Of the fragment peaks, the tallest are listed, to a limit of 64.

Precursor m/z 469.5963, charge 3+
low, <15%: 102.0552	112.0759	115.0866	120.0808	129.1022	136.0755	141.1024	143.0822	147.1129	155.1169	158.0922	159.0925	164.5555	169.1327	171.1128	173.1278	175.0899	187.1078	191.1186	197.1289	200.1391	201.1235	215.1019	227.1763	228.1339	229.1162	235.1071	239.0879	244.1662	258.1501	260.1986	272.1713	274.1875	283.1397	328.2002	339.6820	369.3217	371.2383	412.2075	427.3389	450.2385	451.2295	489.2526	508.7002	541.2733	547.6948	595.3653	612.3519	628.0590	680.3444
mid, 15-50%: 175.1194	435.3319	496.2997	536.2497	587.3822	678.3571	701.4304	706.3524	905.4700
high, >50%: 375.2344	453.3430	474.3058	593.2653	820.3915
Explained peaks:
593.2653	b5
820.3915	b7
474.3058	y4
375.2344	y3
706.3524	b6
678.3571	a6
701.4304	y6
587.3822	y5
536.2497	b4
175.1194	y1
136.0755	imm(Y)
274.1875	y2
228.1339	int IN
173.1278	int VT-CO
200.1391	int IN-CO
201.1235	int VT
171.1128	int GI
158.0922	y1-NH3
Rank 1: TRYDGINLVTVR
Estimated confidence: 99%
Intensity explained: 60%
Protein: Isopropylmalate dehydrogenase-like domain-containing protein (CHLRE_02g143250v5, A0A2K3E3Z0)

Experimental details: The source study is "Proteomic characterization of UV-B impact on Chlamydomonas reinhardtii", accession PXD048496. Material from Chlamydomonas reinhardtii was analysed. Sample conditions: material: cells, membrane-enriched pellet; treatment: UV-B; time: 16 h; medium: High Salt Medium. Proteins were subjected to digestion with trypsin. The data come from Q Exactive HF.